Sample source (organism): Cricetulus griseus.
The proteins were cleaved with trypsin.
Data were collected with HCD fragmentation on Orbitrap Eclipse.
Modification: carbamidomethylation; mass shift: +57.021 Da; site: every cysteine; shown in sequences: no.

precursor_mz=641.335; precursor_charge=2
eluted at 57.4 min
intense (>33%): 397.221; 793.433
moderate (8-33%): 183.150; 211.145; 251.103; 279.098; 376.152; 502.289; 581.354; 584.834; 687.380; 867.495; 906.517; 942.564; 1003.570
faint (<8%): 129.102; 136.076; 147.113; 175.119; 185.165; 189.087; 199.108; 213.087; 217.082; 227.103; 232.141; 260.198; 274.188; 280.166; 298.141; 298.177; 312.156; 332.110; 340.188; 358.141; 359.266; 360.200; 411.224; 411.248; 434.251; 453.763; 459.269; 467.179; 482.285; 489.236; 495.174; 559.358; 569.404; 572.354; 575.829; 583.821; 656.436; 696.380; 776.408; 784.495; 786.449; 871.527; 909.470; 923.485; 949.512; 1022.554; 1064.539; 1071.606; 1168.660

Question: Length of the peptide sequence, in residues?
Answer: Residues: 11.

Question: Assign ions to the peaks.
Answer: y1 +R (175.119) | y2 +V (274.188) | y3 +H (411.248) | y4 +A (482.285) | y5 +V (581.354) | y6 +D (696.380) | y7 +P (793.433) | y7²⁺ (397.221) | y8 +L (906.517) | y8²⁺ (453.763) | y9 +P (1003.570) | y9²⁺ (502.289) | y10²⁺ +Y (583.821) | b2 +DY (279.098) | b3 +P (376.152) | b4 +L (489.236) | y7-NH3 (776.408) | b3-H2O (358.141) | a2 (251.103) | internal PD (213.087) | internal PDV (312.156) | imm. Y (136.076)

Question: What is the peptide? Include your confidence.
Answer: DYPLPDVAHVR, very high
Likely interfering peptide: LPEASQSPLVLK [z=2] - y1 (147.113) | b2 (211.145) | y2 (260.198) | b3 (340.188) | y3 (359.266) | b4 (411.224) | y5 (569.404) | y6 (656.436) | y7 (784.495) | y8 (871.527) | b9 (923.485) | y9 (942.564) | b10 (1022.554) | y10 (1071.606) | y11 (1168.660)